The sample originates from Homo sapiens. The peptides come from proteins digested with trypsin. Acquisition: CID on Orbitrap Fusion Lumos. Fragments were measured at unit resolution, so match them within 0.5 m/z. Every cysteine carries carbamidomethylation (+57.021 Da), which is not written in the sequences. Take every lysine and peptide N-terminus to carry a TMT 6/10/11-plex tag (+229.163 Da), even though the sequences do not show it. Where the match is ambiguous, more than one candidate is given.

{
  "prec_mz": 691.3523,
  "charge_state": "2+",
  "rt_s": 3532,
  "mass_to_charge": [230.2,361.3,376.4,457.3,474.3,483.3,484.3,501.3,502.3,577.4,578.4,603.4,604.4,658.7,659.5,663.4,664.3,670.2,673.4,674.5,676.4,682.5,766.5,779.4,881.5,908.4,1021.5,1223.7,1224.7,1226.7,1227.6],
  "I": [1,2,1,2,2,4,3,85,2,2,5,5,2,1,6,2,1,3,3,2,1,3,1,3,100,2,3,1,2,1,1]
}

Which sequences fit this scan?
MLEYDPTQR [99%]

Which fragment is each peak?
b(1) 361.3
b(2) 474.3
y(4)-H2O 483.3
y(4) 501.3
y(4) isotope 502.3
b(3) 603.4
b(3) isotope 604.4
p-H2O²⁺ 682.5
b(4) 766.5
y(6) 779.4
b(5) 881.5
y(8) 1021.5

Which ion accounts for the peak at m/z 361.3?
Ion b(1) is the peak at m/z 361.3: the first residue (M), charge 1+.

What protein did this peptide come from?
Dual specificity protein kinase CLK4 (CLK4, Q9HAZ1), residues 455 to 463.

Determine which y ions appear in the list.
y4, y6 and y8.

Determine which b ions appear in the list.
b1, b2, b3, b4 and b5.